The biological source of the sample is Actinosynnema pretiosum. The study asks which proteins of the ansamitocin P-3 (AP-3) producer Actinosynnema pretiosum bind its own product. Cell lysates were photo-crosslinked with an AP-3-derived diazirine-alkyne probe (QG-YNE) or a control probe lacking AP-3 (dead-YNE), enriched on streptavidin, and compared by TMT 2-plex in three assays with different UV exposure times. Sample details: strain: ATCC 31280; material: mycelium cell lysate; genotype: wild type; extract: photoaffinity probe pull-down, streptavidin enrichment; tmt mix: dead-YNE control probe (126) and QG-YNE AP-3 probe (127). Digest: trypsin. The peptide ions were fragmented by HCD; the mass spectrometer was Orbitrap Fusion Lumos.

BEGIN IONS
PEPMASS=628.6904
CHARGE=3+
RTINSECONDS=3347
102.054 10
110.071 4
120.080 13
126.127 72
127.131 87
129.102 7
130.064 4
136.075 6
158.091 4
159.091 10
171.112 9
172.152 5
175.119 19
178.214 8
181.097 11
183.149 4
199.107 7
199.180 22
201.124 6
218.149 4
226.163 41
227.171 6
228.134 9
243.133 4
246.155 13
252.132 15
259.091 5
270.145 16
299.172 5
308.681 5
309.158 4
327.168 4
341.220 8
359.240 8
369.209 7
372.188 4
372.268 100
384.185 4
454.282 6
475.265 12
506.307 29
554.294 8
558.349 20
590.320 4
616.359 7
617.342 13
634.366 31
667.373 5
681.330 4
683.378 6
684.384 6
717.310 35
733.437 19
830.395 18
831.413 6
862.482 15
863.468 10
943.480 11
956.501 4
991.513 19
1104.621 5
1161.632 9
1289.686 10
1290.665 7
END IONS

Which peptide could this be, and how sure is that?
1. ILPTAVGAGLEEVQFLAR: 99%

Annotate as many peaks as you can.
imm. E = 102.054, imm. F = 120.080, y1-17 = 158.091, y1 = 175.119, a2 = 199.180, b2 = 227.171, int. AVG = 228.134, y2 = 246.155, int. PTA-18 = 252.132, int. PTA = 270.145, int. AVGA = 299.172, y3 = 359.240, y4 = 506.307, y5-17 = 617.342, y5 = 634.366, y6 = 733.437, y7 = 862.482, y8 = 991.513, y9 = 1104.621, y10 = 1161.632, y12 = 1289.686

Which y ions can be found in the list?
y1, y2, y3, y4, y5, y6, y7, y8, y9, y10 and y12.

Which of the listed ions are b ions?
b2.